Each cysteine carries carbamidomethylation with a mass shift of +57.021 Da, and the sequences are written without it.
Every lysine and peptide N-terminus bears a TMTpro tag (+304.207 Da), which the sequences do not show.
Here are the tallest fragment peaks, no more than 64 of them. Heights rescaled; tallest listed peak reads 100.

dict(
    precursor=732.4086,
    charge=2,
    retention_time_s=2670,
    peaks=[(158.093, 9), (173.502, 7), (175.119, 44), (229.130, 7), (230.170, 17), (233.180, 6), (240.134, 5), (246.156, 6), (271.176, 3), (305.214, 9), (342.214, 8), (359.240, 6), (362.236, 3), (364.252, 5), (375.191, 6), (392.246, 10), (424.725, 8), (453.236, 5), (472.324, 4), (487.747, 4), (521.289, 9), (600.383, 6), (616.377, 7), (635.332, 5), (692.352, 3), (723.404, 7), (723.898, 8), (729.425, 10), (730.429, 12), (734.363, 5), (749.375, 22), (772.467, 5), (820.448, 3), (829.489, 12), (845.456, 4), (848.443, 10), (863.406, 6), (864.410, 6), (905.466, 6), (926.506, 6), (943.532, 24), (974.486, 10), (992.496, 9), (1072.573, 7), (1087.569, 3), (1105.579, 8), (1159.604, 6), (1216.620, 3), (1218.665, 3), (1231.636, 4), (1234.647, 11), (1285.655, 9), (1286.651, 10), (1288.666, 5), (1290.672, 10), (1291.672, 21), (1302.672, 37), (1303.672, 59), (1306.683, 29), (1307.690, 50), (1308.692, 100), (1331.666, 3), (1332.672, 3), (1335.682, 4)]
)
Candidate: SENGGVGSLLAR - confident
Modified residues: only the fixed ones; Formula: C55[13C]7H107N17[15N]2O21; Mass error: -2.6 ppm; Share of listed intensity explained: 37%; Bond coverage: 11 of 11; Observed mass: 1462.803 Da
Fragment annotation: y1+ 175.12 | y2+ 246.16 | y3+ 359.24 | y4+ 472.32 | y6+ 616.38 | y8+ 772.47 | y9+ 829.49 | y10+ 943.53 | y11+ 1072.57 | b1+ 392.25 | b2+ 521.29 | b3+ 635.33 | b4+ 692.35 | b5+ 749.38 | b6+ 848.44 | b7+ 905.47 | b8+ 992.50 | b9+ 1105.58 | b10+ 1218.67 | y1-NH3+ 158.09 | y2-NH3+ 229.13 | y3-NH3+ 342.21 | y10-NH3+ 926.51 | b8-H2O+ 974.49 | b9-H2O+ 1087.57 | a1+ 364.25 | a6+ 820.45 | p-H2O++ 723.40 | p-NH3++ 723.90 | intact tag 305.21
Likely co-fragmented peptide: GGAEDELQALR (2+, m/z 731.89): y5+ 600.38 | y6+ 729.43 | b5+ 734.36 | b6+ 863.41 | b10+ 1288.67

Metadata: The biological source of the sample is Rattus norvegicus. Sample conditions: material: whole brain. For digestion, trypsin was used. For these measurements the instrument was Orbitrap Fusion and fragmentation was done by HCD.